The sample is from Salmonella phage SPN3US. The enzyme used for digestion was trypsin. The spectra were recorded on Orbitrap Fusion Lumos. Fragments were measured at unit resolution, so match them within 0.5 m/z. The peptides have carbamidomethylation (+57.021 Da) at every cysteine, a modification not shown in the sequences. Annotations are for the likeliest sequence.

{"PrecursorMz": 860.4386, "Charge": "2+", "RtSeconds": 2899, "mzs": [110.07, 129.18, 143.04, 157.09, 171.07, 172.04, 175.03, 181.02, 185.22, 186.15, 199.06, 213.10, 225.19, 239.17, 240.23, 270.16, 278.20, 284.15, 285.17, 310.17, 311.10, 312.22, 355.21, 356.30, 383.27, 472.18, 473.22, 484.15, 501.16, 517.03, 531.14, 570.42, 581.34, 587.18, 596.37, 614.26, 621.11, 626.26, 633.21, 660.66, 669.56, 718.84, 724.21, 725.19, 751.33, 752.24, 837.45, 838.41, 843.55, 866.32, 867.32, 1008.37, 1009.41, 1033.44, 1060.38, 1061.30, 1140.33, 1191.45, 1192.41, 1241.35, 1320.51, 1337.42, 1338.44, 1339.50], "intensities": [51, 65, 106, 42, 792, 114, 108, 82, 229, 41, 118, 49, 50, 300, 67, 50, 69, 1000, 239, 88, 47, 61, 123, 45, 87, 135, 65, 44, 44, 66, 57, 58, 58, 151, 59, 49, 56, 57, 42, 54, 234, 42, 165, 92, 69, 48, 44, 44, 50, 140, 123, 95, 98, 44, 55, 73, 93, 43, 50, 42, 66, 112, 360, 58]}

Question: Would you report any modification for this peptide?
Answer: No.

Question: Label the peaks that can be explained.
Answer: Imm-H 110.07, a2 143.04, b2 171.07, y2 278.20, b3 284.15, a4 355.21, b4 383.27, y4 472.18, b6 581.34, y5 587.18, y12++ 669.56, y13++ 718.84, y6 724.21, y6 M+1 725.19, b8-H2O 751.33, y7 837.45, b9-NH3 866.32, y9 1008.37, y12-NH3 1320.51, y12 1337.42

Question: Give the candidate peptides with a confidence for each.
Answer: VALVPTMGNLHDGHMK
Confidence: firm

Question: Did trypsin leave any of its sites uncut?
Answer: There are none.

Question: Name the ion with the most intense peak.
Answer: m/z 284.15, ion b3, the first 3 residues (VAL), charge 1+.

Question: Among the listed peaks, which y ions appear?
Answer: y2, y4, y5, y6, y7, y9, y12 and y13.